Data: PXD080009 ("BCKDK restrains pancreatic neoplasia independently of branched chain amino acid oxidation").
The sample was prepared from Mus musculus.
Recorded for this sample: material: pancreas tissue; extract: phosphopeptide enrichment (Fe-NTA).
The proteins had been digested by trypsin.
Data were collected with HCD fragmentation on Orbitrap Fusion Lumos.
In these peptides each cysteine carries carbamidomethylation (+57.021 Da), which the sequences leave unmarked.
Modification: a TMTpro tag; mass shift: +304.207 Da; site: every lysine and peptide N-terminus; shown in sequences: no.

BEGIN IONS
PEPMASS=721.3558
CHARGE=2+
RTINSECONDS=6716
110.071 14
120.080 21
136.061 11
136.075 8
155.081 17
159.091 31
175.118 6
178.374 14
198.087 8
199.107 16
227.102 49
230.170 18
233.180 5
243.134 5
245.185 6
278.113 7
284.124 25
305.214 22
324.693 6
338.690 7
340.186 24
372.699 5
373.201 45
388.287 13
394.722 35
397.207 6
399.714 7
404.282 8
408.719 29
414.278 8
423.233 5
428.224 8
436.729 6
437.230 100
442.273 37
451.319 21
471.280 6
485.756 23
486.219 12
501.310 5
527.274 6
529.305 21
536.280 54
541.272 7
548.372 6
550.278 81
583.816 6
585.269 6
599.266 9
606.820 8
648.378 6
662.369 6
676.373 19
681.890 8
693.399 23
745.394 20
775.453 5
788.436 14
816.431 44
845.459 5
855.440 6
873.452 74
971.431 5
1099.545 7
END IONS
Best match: HSFS(ph)AGPELL
Est. probability: 0.99
Modified residues: phosphorylation on S4 | Formula: C56[13C]7H98N13[15N]2O21P | Calculated mass: 1440.6975 Da | Share of listed intensity explained: 63% | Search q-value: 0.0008 | Species: Mus musculus | Cleavage: one end was not made by the enzyme | Residues the ladder does not order: S4-G6, P7-E8
Peak annotations:
245.185	y2
471.280	y4
442.273	b1
529.305	b2
676.373	b3
971.431	b6
486.219	b6²⁺
599.266	b8²⁺
745.394	b4-H3PO4
816.431	b5-H3PO4
408.719	b5-H3PO4²⁺
873.452	b6-H3PO4
437.230	b6-H3PO4²⁺
485.756	b7-H3PO4²⁺
1099.545	b8-H3PO4
550.278	b8-H3PO4²⁺
606.820	b9-H3PO4²⁺
414.278	a1
501.310	a2
648.378	a3
155.081	int(GP)
199.107	int(PE-CO)
227.102	int(PE)
243.134	int(EL)
284.124	int(GPE)
340.186	int(PEL)
397.207	int(GPEL)
110.071	immonium H
120.080	immonium F
305.214	whole tag